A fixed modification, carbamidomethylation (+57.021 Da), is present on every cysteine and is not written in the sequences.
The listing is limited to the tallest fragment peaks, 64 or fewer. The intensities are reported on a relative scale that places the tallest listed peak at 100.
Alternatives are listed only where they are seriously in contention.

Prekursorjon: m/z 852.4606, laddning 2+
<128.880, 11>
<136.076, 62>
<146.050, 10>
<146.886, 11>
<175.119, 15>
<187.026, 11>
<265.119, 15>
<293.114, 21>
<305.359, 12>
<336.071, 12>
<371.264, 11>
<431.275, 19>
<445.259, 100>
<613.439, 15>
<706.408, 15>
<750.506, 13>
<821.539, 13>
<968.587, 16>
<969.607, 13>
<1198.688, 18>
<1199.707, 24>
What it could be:
  YEGGVETFAHLIVLR | 99%
PTMs: none | Backbone bonds with an ion: 7 of 14 | From protein: Alpha-1-acid glycoprotein 1 (Orm1, Q60590) | Location: 110-124 | Stretches of unproven order: Y1-E2, G3-V5, E6-T7, L11-L14
Explained peaks: 136.076 imm(Y), 175.119 y1, 265.119 a2, 293.114 b2, 613.439 y5, 706.408 y13++, 750.506 y6, 821.539 y7, 968.587 y8, 1198.688 y10

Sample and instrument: The study's record names Homo sapiens and Mus musculus. Sample conditions: material: cerebrospinal fluid. The digest was prepared with trypsin. The fragmentation method was HCD, and the measurements were made on Q Exactive.